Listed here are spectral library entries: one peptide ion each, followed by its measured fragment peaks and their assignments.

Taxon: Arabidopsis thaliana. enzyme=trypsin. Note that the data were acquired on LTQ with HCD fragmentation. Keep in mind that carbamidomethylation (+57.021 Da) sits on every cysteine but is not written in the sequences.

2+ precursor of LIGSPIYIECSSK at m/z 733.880
120.08	10	?
129.10	23	y1-H2O
130.09	7	y1-NH3
133.04	14	immonium C(cam)
136.08	11	immonium Y
147.11	24	y1
175.12	8	?
183.15	14	?
185.16	11	?
187.14	30	?
197.13	7	?
199.18	79	a2
211.14	10	?
215.14	50	?
227.17	34	b2
242.19	8	?
243.13	8	?
251.10	16	?
259.09	35	?
260.20	67	?
279.10	7	?
284.20	11	b3
288.20	21	?
289.10	9	?
326.17	7	?
344.18	31	?
371.23	23	b4
372.18	21	?
372.23	24	?
373.18	24	?
389.24	25	?
390.24	30	?
394.12	14	?
446.23	11	?
455.21	11	?
456.22	19	?
473.22	59	?
474.23	100	?
481.20	8	y4
500.27	7	?
501.27	14	?
518.28	22	?
519.28	47	internal IYIE
542.29	7	?
548.77	13	y9^2
558.32	7	?
559.32	23	?
569.30	19	?
586.31	8	?
587.31	27	?
610.25	11	y5
632.37	8	?
671.26	7	?
689.39	12	?
715.40	18	?
723.33	11	y6
750.35	8	?
886.40	18	y7
897.42	12	?
968.46	14	?
975.50	7	?
1096.53	35	y9
1240.58	27	y11
1256.55	10	?
ID confidence: 99%

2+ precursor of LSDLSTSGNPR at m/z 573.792
110.07	12	?
127.09	18	?
129.10	11	?
130.09	3	?
136.08	7	?
143.12	3	?
147.11	10	?
155.12	4	?
157.13	4	?
158.09	4	y1-NH3
173.13	16	a2
175.12	24	y1
180.10	6	?
183.11	3	b2-H2O
185.13	3	?
195.09	5	?
201.12	26	b2
212.10	4	?
212.14	3	?
228.13	4	?
229.12	11	?
230.11	3	?
235.12	4	?
250.12	8	?
255.14	30	y2-NH3
260.20	7	?
272.17	12	y2
278.11	4	?
298.14	7	b3-H2O
300.16	7	?
314.17	5	?
314.21	5	?
315.17	3	?
316.15	13	b3
326.18	4	?
331.20	3	?
331.24	3	?
342.15	4	?
343.21	100	?
345.22	6	?
409.21	4	?
414.69	6	?
444.72	3	?
458.24	34	?
458.71	6	?
467.21	3	?
473.23	7	?
501.74	3	?
514.75	17	?
523.76	4	?
530.27	5	y5
555.25	3	?
556.24	7	?
567.25	3	?
631.31	9	y6
718.35	18	y7
747.36	6	?
828.37	4	?
831.43	4	y8
915.40	4	?
917.47	3	?
946.46	6	y9
1028.49	4	?
1033.49	4	y10
ID confidence: 99%